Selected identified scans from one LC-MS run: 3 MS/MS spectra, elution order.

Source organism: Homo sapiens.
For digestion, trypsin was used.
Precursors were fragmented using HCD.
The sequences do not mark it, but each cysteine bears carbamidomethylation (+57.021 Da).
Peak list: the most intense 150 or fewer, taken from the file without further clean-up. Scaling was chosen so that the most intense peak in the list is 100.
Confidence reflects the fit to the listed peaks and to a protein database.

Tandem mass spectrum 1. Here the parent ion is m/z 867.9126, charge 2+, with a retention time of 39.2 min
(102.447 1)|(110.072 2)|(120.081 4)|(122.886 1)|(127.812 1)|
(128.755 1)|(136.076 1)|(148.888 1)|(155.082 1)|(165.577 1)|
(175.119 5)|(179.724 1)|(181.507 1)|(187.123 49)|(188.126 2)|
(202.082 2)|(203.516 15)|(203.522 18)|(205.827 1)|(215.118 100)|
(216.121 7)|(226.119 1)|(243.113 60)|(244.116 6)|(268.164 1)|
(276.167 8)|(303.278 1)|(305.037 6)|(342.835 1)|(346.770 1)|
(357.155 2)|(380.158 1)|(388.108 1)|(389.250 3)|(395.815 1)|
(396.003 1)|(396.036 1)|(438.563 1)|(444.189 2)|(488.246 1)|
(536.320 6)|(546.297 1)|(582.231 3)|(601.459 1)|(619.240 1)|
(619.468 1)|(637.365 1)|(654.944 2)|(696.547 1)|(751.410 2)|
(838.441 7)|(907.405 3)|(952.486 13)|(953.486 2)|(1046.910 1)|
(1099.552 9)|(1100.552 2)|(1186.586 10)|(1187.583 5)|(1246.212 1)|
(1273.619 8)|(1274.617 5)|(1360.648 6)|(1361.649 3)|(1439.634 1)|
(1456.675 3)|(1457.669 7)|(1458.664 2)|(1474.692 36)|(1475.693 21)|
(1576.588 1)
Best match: [+42.0106]-AFNSSSFNSNTFLTR (0.99)
Chemical formula: C76H111N21O26; Backbone bonds with an ion: 13 of 14; Organism: Homo sapiens
Peak identities: [(175.119, "y1"), (276.167, "y2"), (389.250, "y3"), (536.320, "y4"), (637.365, "y5"), (751.410, "y6"), (838.441, "y7"), (952.486, "y8"), (1099.552, "y9"), (1186.586, "y10"), (1273.619, "y11"), (1360.648, "y12"), (1474.692, "y13"), (1456.675, "y13-18"), (1457.669, "y13-17"), (243.113, "b2-18"), (357.155, "b3-18"), (444.189, "b4-18"), (619.240, "b6-17"), (202.082, "int(NS)"), (120.081, "imm(F)"), (244.116, "b2-18 isotope"), (953.486, "y8 isotope"), (1100.552, "y9 isotope"), (1187.583, "y10 isotope"), (1274.617, "y11 isotope"), (1361.649, "y12 isotope"), (1458.664, "y13-17 isotope"), (1475.693, "y13 isotope")]

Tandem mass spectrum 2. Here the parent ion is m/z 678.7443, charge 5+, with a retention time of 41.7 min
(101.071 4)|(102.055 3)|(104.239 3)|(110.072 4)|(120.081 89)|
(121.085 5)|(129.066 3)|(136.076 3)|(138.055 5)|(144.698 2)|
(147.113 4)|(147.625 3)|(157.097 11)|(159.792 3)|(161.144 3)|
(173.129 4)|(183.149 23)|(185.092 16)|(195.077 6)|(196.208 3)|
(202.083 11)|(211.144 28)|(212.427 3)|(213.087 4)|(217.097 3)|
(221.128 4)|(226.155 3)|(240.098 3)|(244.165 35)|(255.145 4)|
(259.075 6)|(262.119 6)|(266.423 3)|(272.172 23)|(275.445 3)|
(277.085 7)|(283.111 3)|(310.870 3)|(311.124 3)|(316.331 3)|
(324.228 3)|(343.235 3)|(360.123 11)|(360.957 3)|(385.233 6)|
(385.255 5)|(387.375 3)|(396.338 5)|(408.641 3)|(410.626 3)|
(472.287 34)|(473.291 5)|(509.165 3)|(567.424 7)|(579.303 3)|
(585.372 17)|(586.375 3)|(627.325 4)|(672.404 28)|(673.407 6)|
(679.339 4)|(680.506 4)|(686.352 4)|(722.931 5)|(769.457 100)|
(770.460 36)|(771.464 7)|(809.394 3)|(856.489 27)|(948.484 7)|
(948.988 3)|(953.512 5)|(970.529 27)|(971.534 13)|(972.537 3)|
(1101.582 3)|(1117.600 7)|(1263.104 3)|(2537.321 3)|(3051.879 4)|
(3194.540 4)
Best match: IPLPPHLCRPMPAQDTAM[+15.9949]ETFNSPSLSLPR (0.85); something else (0.15)
Chemical formula: C148H237N41O44S3; Backbone bonds with an ion: 12 of 29; Organism: Homo sapiens
Peak identities: [(272.172, "y2"), (385.255, "y3"), (472.287, "y4"), (585.372, "y5"), (672.404, "y6"), (769.457, "y7"), (385.233, "y7^2+"), (856.489, "y8"), (970.529, "y9"), (1117.600, "y10"), (211.144, "b2"), (324.228, "b3"), (948.484, "b17^2+"), (255.145, "y2-17"), (953.512, "y9-17"), (183.149, "a2"), (157.097, "int(SP-28)"), (185.092, "int(SP)"), (202.083, "int(NS)"), (259.075, "int(M[+15.9949]E-18)"), (262.119, "int(FN)"), (277.085, "int(M[+15.9949]E)"), (101.071, "imm(Q)"), (102.055, "imm(E)"), (110.072, "imm(H)"), (120.081, "imm(F)"), (121.085, "imm(F) isotope"), (473.291, "y4 isotope"), (586.375, "y5 isotope"), (673.407, "y6 isotope"), (770.460, "y7 isotope"), (771.464, "y7 2nd isotope"), (948.988, "b17^2+ isotope"), (971.534, "y9 isotope"), (972.537, "y9 2nd isotope")]

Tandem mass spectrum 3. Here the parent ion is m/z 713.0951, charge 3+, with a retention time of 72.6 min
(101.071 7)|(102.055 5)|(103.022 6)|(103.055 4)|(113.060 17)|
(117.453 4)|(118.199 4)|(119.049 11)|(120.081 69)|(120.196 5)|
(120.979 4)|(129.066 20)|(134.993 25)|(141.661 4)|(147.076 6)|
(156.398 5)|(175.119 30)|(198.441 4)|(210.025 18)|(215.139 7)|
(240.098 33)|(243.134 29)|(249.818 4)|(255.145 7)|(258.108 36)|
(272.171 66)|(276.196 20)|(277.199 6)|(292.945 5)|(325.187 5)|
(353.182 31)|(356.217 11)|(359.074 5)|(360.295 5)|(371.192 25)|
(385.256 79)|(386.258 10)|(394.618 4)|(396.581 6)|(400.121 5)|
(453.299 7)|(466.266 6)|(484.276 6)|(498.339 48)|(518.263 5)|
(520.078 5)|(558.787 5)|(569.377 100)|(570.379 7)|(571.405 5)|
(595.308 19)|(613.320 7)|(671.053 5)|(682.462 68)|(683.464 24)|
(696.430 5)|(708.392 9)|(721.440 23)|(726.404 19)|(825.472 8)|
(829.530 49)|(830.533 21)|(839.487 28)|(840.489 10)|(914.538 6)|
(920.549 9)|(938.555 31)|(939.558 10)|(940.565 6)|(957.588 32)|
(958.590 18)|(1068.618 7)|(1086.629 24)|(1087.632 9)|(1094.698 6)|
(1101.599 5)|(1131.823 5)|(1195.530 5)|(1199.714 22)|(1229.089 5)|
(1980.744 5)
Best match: EQILELLVLEQFLAILPR (0.99)
Chemical formula: C101H169N23O27; Backbone bonds with an ion: 16 of 17; Organism: Homo sapiens
Peak identities: [(175.119, "y1"), (272.171, "y2"), (385.256, "y3"), (498.339, "y4"), (569.377, "y5"), (682.462, "y6"), (829.530, "y7"), (957.588, "y8"), (1086.629, "y9"), (1199.714, "y10"), (258.108, "b2"), (371.192, "b3"), (484.276, "b4"), (613.320, "b5"), (726.404, "b6"), (839.487, "b7"), (938.555, "b8"), (255.145, "y2-17"), (1068.618, "y9-18"), (240.098, "b2-18"), (353.182, "b3-18"), (466.266, "b4-18"), (595.308, "b5-18"), (708.392, "b6-18"), (920.549, "b8-18"), (102.055, "a1"), (215.139, "int(LE-28)"), (243.134, "int(LE)"), (356.217, "int(ILE)"), (518.263, "int(LEQF)"), (101.071, "imm(Q)"), (120.081, "imm(F)"), (386.258, "y3 isotope"), (570.379, "y5 isotope"), (683.464, "y6 isotope"), (830.533, "y7 isotope"), (840.489, "b7 isotope"), (939.558, "b8 isotope"), (940.565, "b8 2nd isotope"), (958.590, "y8 isotope"), (1087.632, "y9 isotope")]